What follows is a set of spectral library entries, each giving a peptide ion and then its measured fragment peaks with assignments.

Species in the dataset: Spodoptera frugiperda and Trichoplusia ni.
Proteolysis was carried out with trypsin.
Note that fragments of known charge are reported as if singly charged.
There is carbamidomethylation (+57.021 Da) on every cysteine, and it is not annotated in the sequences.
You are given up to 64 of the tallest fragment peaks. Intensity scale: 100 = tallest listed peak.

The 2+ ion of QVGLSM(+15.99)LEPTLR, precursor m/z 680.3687
1341.719: 22
1277.720: 43
1259.712: 6
1132.602: 31 "y10"
1068.605: 88 "y10-CH4SO"
1011.587: 9 "y9-CH4SO"
962.497: 30 "y8"
898.501: 69 "y8-CH4SO"
880.486: 11
875.464: 13 "y7"
826.314: 13
811.467: 26 "y7-CH4SO"
802.357: 31
728.430: 44 "y6"
615.348: 32 "y5"
584.152: 9
577.247: 10
488.254: 9
486.304: 100 "y4"
469.280: 11 "y4-NH3"
468.239: 7
450.236: 9
424.257: 6
381.213: 13 "b4-NH3"
380.230: 7 "b4-H2O"
353.217: 17
352.234: 9
315.203: 7
288.203: 7 "y2"
285.156: 15 "b3"
268.127: 8 "b3-NH3"
267.146: 15 "b3-H2O"
261.159: 7
258.145: 12 "internal GLS"
244.166: 8
240.134: 10 "internal GLS-H2O"
235.075: 10
233.165: 15
228.134: 25 "b2"
226.119: 8
211.107: 14 "b2-NH3"
210.124: 21 "b2-H2O"
202.082: 10
201.123: 20
200.139: 76 "a2"
199.180: 8
185.165: 7
183.148: 8
183.113: 54
182.129: 40
175.119: 40 "y1"
174.087: 10
173.129: 33
171.113: 7
157.061: 7
155.118: 11
147.113: 25
143.118: 15
136.076: 21
130.086: 14
129.102: 28
129.066: 11
120.081: 52
110.072: 36
Probability correct: 99%